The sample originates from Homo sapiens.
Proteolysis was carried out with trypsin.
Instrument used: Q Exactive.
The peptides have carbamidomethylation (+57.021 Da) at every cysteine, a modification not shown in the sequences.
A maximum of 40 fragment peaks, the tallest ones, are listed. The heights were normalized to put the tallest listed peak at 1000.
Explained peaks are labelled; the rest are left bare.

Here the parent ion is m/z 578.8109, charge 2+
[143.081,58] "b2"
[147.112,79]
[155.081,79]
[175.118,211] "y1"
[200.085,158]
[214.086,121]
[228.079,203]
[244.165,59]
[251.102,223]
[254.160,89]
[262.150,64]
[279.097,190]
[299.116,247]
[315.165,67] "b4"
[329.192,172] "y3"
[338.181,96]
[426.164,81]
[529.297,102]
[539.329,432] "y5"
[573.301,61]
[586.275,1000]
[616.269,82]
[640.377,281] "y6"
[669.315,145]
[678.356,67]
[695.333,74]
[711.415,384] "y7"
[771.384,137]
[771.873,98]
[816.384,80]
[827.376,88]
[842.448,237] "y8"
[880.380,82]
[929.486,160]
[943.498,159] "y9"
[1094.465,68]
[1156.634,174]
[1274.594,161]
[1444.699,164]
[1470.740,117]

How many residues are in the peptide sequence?
Number of residues: 12.

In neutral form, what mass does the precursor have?
First m/z − 1.00728, then × 2: 1155.607 Da.

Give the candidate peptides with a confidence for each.
AAATMATPLPGR
Posterior probability: 99%

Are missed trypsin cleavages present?
Zero.

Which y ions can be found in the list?
y1, y3, y5, y6, y7, y8 and y9.

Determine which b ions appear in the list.
b2 and b4.